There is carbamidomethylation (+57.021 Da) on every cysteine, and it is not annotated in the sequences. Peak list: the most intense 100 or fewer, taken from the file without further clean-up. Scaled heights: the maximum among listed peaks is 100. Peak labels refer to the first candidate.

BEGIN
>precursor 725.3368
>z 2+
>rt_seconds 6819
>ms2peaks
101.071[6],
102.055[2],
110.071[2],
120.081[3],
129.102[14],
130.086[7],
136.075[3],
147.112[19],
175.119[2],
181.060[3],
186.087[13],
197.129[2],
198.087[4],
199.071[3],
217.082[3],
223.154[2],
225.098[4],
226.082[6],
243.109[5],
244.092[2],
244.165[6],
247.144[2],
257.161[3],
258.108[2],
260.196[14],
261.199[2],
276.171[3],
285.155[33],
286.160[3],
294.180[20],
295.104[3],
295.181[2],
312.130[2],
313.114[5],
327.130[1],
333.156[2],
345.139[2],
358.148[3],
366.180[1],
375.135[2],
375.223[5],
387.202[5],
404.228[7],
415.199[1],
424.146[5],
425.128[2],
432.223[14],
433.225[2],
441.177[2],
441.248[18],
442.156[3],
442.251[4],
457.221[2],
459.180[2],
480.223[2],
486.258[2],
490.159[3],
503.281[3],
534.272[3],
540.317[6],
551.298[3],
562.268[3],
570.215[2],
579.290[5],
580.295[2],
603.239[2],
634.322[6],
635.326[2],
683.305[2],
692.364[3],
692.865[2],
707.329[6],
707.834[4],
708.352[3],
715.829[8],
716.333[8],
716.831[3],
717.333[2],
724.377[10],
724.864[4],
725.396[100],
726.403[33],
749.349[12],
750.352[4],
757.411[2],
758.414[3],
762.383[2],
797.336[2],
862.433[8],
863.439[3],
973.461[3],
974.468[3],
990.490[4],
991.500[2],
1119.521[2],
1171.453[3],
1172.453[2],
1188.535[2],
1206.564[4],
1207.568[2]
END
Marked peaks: a1 (101.071), immonium E (102.055), y1-H2O (129.102), y1-NH3 (130.086), y1 (147.112), b2-H2O (225.098), b2-NH3 (226.082), b2 (243.109), y2 (260.196), y2 iso1 (261.199), b3-H2O (312.130), b3-NH3 (313.114), SEQ-H2O internal (327.130), SEQ internal (345.139), DMQ internal (375.135), y3 (375.223), b4-H2O (441.177), b4-NH3 (442.156), b4 (459.180), y4-NH3 (486.258), DMQD internal (490.159), y4 (503.281), b5-NH3 (570.215), y5 (634.322), y5 iso1 (635.326), b6-NH3 (683.305), precursor-H2O++ (715.829), precursor-H2O++ iso1 (716.333), precursor-H2O++ iso2 (716.831), precursor-H2O++ iso3 (717.333), y6 (749.349), y6 iso1 (750.352), b7-H2O (797.336), y7 (862.433), y7 iso1 (863.439), y8-NH3 (973.461), y8-NH3 iso1 (974.468), y8 (990.490), y8 iso1 (991.500), y10 (1206.564), y10 iso1 (1207.568)
Match: QNSEQIDMQDIK picked at isotope +1, 0.90
Modifications: none; Intensity explained: 33%; Organism: Homo sapiens; Neutral mass: 1448.659 Da (M+1 peak); Order not shown by the fragments: Q1-N2, S3-E4

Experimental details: Sample from Homo sapiens. The sample: material: cell line; strain: PEO4. The digest was prepared with trypsin. Fragmentation mode: HCD.